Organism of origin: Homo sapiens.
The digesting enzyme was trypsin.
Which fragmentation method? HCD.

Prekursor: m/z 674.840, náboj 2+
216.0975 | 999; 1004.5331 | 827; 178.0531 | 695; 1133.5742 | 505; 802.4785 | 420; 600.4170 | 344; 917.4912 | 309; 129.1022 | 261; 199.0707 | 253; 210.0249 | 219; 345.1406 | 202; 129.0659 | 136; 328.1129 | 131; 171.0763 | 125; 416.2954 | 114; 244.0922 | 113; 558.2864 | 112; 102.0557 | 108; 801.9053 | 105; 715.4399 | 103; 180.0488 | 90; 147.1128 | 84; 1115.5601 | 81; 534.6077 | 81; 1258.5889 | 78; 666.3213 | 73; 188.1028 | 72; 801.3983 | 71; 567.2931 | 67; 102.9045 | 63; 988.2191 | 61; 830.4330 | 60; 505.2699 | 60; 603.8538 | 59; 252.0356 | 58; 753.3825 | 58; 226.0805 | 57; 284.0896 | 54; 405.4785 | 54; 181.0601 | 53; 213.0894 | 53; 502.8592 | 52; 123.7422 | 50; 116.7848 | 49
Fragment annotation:
147.1128	y1 +K
416.2954	y3 +RI
600.4170	y5 +AL
715.4399	y6 +D
802.4785	y7 +S
917.4912	y8 +D
1004.5331	y9 +S
1133.5742	y10 +E
567.2931	y10 2+
216.0975	b2 +TN
345.1406	b3 +E
129.1022	y1-H2O
1115.5601	y10-H2O
558.2864	y10-H2O 2+
199.0707	b2-NH3
328.1129	b3-NH3
188.1028	a2
666.3213	precursor-NH3 2+
226.0805	int(NE-H2O)
244.0922	int(NE)
102.0557	E immonium
Possible identities:
* TNESDSDALRIK, 0.99
Elemental formula: C54H93N17O23
Calculated monoisotopic mass: 1347.6630 Da
Intensity explained: 69%
Backbone bonds with an ion: 8 of 11
Organism: Homo sapiens
Measured neutral mass: 1347.665 Da
Order taken from the database: T1-N2, A8-L9, R10-I11